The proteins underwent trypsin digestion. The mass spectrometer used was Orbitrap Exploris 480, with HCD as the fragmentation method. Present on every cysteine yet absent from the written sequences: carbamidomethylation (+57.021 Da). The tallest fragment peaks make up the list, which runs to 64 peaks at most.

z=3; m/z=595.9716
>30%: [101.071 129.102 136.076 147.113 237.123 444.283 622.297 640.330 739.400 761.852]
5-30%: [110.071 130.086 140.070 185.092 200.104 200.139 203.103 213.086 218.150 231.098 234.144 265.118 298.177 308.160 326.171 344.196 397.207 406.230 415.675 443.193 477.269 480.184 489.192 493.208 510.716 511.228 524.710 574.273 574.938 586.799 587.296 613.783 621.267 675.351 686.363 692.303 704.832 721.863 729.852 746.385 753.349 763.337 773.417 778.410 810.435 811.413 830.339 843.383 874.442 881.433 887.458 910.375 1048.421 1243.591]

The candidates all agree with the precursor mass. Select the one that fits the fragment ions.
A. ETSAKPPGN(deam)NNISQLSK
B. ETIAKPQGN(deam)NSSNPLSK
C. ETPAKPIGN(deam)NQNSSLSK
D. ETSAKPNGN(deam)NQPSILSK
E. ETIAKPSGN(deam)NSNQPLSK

Answer: E, ETIAKPSGN(deam)NSNQPLSK.

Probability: 90%
Fragment ions:
y1: 147.113
y2: 234.144
y4: 444.283
y7: 773.417
y8: 887.458
y12: 1243.591
y12^2+: 622.297
y14^2+: 721.863
y15^2+: 778.410
b2: 231.098
y1-18: 129.102
y1-17: 130.086
y12-17^2+: 613.783
b2-18: 213.086
b3-18: 326.171
b4-18: 397.207
b9-18: 881.433
a2: 203.103
internal PLS: 298.177
immonium Q: 101.071